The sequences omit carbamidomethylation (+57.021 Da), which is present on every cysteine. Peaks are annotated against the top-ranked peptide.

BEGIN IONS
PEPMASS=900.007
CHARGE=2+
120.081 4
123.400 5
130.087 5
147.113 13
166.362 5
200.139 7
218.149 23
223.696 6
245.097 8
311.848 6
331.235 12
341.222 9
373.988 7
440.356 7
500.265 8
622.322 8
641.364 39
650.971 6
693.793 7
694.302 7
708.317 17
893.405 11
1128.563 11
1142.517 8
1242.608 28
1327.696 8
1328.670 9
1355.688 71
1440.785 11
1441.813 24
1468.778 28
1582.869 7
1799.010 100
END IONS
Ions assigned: y1+ (147.11), y2+ (218.15), y3+ (331.24), b5+ (641.36), b8++ (500.27), b9+ (1128.56), b10+ (1242.61), b11+ (1355.69), b12+ (1468.78), y1-NH3+ (130.09), y2-H2O+ (200.14), a11+ (1327.70), a12+ (1440.79), precursor+ (1799.01), immonium F (120.08)
Likeliest peptide: IRELEPNFENLIIAK
Estimated probability: 0.99
Chemical formula: C82H135N21O24; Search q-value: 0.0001; Precursor neutral mass: 1797.999 Da

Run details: The study's record names Spodoptera frugiperda and Trichoplusia ni. Digestion of the proteins employed trypsin. These are deconvoluted peaks, so an ion of higher charge, the precursor included, can appear at its 1+ m/z.